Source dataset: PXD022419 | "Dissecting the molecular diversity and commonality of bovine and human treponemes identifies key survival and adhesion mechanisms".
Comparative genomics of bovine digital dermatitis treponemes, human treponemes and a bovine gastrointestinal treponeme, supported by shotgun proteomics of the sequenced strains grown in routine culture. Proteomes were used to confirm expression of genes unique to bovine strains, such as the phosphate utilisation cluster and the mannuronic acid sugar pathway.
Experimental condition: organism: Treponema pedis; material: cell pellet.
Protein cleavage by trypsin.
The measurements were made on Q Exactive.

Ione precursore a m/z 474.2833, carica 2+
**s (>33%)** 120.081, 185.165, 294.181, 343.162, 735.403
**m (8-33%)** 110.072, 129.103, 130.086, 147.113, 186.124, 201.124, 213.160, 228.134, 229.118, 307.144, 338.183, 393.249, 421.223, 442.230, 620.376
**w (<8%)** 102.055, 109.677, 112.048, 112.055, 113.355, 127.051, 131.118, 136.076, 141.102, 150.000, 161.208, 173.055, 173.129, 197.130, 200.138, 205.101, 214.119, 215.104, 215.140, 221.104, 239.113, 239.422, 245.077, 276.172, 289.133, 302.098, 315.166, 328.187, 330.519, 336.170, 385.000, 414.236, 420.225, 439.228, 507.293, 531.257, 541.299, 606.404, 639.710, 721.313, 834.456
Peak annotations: imm(F) at 120.081, y1-H2O at 129.103, y1-NH3 at 130.086, y1 at 147.113, a2 at 185.165, NV-CO internal at 186.124, LN-CO internal at 200.138, DL-CO internal at 201.124, b2 at 213.160, NV internal at 214.119, VD internal at 215.104, LN internal at 228.134, DL internal at 229.118, y2-H2O at 276.172, y2 at 294.181, b3 at 328.187, DLN internal at 343.162, y3 at 393.249, VDLN internal at 442.230, y4 at 507.293, y5 at 620.376, y6 at 735.403
Assignment: LVDLNVFK, 99%
Modified residues: none | Formula: C45H74N10O12 | Calculated monoisotopic mass: 946.5488 Da | Error: +3.5 ppm | Source protein: Ribosome maturation factor RimP (rimP, S6A945) | Residues: 26-33